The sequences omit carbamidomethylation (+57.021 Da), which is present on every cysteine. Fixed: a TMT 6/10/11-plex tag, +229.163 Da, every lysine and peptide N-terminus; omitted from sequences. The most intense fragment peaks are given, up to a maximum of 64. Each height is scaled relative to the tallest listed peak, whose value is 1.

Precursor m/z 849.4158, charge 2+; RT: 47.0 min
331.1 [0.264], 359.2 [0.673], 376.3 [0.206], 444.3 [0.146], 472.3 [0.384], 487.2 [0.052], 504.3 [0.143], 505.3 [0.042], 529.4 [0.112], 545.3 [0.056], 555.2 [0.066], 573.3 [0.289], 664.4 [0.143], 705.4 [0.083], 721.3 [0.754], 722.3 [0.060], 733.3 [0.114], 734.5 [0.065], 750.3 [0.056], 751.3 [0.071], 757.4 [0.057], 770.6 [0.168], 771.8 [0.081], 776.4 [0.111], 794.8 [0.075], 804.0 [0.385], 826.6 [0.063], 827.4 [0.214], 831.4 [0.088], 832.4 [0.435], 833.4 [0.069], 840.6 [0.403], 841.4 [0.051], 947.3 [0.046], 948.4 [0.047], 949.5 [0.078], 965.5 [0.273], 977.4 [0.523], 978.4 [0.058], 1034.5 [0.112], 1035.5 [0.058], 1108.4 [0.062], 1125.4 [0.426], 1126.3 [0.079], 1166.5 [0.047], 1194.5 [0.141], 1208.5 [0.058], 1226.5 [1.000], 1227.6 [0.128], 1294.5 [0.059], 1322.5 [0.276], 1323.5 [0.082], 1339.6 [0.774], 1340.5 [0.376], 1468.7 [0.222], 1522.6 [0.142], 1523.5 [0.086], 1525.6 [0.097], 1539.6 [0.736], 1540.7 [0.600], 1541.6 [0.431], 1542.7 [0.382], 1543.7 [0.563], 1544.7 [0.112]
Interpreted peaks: a1 (331.1), b1 (359.2), y1 (376.3), a2 (444.3), b2 (472.3), y2-NH3 (487.2), y2 (504.3), y2 isotope (505.3), a3 (545.3), b3-H2O (555.2), b3 (573.3), y3 (664.4), a4 (705.4), y4 (721.3), y4 isotope (722.3), b4 (733.3), b4 isotope (734.5), precursor-H2O++ (840.6), y6-H2O (947.3), y6-NH3 (948.4), a6 (949.5), y6 (965.5), b6 (977.4), b6 isotope (978.4), b7 (1034.5), b7 isotope (1035.5), y7-NH3 (1108.4), y7 (1125.4), y7 isotope (1126.3), a8 (1166.5), b8 (1194.5), y8-H2O (1208.5), y8 (1226.5), y8 isotope (1227.6), a9 (1294.5), b9 (1322.5), b9 isotope (1323.5), y9 (1339.6), y9 isotope (1340.5)
Candidates, best first: {"EITCDEGCQK": "confident, 99%"}
Precursor mass error: +0.3 ppm; Observed mass: 1696.817 Da; Residues the ladder does not order: D5-E6

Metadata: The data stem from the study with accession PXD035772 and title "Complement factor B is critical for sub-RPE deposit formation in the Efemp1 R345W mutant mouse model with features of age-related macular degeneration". Species sampled: Mus musculus. Whole eyes minus lens; reduction, alkylation, ethanol-chloroform precipitation, trypsin digestion, TMT11 labelling, pooled, high-pH reversed-phase fractionation into 12 fractions, SPS-MS3 on Orbitrap Fusion Lumos. The enzyme used for digestion was trypsin. MS/MS on Orbitrap Fusion Lumos, fragmentation by CID. MS2 resolution: low (0.5 m/z tolerance).